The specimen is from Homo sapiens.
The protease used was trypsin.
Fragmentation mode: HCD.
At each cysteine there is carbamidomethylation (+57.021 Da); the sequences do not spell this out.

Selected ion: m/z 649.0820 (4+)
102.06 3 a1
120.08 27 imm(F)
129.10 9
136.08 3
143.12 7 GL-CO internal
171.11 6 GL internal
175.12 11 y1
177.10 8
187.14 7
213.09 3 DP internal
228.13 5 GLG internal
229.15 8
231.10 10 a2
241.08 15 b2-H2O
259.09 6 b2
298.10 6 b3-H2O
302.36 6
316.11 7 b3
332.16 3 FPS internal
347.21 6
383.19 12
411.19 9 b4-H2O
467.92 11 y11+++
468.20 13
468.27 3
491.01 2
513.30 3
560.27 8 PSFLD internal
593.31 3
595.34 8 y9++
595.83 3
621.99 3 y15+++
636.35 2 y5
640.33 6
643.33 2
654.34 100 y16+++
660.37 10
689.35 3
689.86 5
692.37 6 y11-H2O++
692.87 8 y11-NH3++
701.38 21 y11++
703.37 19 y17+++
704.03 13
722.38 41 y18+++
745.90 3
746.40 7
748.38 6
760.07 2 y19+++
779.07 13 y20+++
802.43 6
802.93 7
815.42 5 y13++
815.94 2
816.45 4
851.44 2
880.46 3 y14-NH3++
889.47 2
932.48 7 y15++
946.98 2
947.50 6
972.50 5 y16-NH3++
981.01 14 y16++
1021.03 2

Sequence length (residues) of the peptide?
22 amino acid residues.

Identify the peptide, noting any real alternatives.
EEGLGFPSFLDPDRHFLSAFRR
Estimated probability: 0.99

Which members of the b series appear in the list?
b2 and b3.

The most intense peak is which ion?
The peak at m/z 654.34 belongs to y16+++, i.e. the last 16 residues (PSFLDPDRHFLSAFRR), charge 3+.